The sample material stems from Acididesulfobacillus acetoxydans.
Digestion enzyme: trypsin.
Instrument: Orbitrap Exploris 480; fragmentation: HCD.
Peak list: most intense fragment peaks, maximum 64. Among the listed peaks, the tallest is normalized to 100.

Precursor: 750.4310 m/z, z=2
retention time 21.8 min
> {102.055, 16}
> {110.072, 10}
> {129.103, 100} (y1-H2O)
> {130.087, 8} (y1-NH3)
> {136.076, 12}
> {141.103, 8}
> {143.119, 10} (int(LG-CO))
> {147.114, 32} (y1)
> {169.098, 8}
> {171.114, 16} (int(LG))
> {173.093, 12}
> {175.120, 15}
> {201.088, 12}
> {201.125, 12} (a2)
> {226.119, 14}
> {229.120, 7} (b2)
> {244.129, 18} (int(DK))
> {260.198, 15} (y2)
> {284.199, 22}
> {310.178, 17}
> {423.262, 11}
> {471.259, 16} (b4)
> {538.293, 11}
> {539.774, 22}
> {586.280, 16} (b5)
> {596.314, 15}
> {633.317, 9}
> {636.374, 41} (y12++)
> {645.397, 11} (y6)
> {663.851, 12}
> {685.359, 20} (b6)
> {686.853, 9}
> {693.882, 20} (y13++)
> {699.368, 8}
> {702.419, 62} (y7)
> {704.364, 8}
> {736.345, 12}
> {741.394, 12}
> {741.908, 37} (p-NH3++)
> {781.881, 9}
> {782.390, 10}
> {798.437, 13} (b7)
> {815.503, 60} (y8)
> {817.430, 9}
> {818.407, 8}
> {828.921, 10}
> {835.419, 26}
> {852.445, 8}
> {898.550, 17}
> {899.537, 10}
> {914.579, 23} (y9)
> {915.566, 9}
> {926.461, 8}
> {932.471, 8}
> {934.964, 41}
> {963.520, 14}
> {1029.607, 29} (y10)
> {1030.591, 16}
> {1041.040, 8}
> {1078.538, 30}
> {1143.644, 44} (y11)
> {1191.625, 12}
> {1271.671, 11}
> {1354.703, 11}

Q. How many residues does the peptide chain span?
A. It has 14 residues.

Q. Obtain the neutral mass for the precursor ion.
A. Take the m/z, subtract 1.00728, multiply what remains by 2, and you get 1498.847 Da.

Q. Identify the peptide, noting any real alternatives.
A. IDKNDVLGGQSILK
Reliability: 99%
Runners-up: none in contention
Probable second peptide in the scan: MRDSFVVKDLYK (2+, m/z 750.90): 310.178 y2, 423.262 y3, 538.293 y4, 736.345 b6, 835.419 b7, 963.520 b8, 1078.538 b9, 1191.625 b10